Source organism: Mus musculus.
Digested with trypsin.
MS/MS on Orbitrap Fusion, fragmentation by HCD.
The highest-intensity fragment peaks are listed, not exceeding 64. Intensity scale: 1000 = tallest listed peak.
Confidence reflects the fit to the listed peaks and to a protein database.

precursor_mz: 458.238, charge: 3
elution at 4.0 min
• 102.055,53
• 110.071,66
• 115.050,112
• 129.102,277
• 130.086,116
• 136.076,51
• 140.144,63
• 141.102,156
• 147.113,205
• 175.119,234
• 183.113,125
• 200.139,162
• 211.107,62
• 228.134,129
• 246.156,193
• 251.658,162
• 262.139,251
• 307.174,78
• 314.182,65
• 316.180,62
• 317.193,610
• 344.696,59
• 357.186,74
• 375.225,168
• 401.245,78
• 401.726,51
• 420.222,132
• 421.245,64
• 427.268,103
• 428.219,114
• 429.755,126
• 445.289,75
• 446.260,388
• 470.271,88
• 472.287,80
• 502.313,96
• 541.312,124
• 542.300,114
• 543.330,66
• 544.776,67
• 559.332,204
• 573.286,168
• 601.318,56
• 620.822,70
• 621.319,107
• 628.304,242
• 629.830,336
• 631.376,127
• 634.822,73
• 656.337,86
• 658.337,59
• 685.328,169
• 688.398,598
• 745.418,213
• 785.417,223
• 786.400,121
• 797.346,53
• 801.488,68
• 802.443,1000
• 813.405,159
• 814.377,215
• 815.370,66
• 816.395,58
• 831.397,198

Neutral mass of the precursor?
M = (m/z − 1.00728) × 3 = 1371.692 Da.

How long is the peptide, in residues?
It has 11 residues.

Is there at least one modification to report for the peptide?
Yes, report a diglycine remnant of ubiquitin on K8.

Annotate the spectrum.
102.055 → immonium E
175.119 → y1
200.139 → a2
211.107 → b2-NH3
228.134 → b2
246.156 → y2
317.193 → y3
420.222 → y10+++
542.300 → y4-NH3
559.332 → y4
573.286 → y9++
620.822 → y10-H2O++
621.319 → y10-NH3++
628.304 → b5
629.830 → y10++
685.328 → b6
797.346 → b7-NH3
814.377 → b7

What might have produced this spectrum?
{"NLREDGEK[+114.0429]AAR": "strong, 90%"}